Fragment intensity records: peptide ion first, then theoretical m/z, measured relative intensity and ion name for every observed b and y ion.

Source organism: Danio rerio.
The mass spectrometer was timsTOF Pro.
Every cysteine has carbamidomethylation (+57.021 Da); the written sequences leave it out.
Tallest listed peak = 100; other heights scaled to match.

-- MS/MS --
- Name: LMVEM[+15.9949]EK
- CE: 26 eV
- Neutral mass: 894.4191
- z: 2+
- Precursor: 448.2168
MZ Height assignment
245.132 15 b2
276.155 16 y2
423.191 17 y3
473.243 21 b4
552.233 29 y4
651.302 100 y5
782.342 83 y6

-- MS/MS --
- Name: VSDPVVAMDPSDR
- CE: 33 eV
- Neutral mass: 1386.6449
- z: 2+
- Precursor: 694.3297
MZ Height assignment
290.146 31 y2
302.135 38 b3
377.178 24 y3
399.187 52 b4
474.231 100 y4
498.256 50 b5
589.258 58 y5
597.324 34 b6
668.361 13 b7
720.298 48 y6
791.335 79 y7
799.402 15 b8
890.404 63 y8
914.429 18 b9
989.472 6 y9
1086.525 6 y10

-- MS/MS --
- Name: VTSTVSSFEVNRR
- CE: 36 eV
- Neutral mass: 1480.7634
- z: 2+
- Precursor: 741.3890
MZ Height assignment
389.203 84 b4
445.263 80 y3
488.271 52 b5
544.331 94 y4
575.304 22 b6
673.374 50 y5
809.404 54 b8
820.442 70 y6
907.474 36 y7
938.447 62 b9
994.506 82 y8
1093.575 84 y9
1194.623 90 y10
1281.655 100 y11
1307.659 18 b12